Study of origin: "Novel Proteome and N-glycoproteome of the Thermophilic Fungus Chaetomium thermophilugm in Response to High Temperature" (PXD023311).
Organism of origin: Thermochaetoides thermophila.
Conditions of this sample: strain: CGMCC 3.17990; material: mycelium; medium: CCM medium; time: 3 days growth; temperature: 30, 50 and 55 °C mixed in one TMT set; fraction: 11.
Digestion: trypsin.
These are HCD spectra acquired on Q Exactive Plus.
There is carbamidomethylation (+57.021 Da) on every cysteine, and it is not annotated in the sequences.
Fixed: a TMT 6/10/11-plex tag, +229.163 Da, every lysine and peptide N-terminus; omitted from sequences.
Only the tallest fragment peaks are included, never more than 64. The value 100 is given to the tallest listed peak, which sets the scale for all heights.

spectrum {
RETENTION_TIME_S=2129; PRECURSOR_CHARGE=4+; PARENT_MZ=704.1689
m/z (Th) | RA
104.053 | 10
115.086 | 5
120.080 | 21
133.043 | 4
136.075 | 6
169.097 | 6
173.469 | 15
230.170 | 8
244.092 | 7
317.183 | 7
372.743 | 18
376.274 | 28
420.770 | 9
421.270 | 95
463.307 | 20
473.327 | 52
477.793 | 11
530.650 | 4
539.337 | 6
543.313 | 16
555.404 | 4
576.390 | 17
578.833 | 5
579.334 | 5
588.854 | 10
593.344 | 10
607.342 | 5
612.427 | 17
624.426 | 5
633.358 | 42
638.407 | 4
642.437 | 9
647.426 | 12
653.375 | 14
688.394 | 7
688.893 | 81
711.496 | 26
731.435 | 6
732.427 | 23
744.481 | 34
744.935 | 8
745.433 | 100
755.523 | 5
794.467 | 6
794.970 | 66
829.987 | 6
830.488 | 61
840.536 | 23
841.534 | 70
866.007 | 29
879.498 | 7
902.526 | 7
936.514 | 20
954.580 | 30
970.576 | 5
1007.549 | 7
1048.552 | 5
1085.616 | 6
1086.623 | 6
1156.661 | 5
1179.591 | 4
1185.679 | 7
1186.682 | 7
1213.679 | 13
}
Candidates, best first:
1) LKDVFDEAIVAALEPPALSK - almost certain
Theoretical neutral mass: 2812.6559 Da
Error: -3.3 ppm
Bonds covered: 14 of 19
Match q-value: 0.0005
Taxon: Chaetomium thermophilum
Neutral mass: 2812.646 Da
Fragment assignments: b9++ 745.433 | y6++ 421.270 | b8++ 688.893 | y6 841.534 | b10++ 794.970 | b11++ 830.488 | y5 744.481 | b12++ 866.007 | y1 376.274 | imm(F) 120.080 | y2 463.307 | y5++ 372.743 | y3 576.390 | b7++ 653.375 | y4 647.426 | b6++ 588.854 | cleaved tag 230.170 | internal PA 169.097 | y7 970.576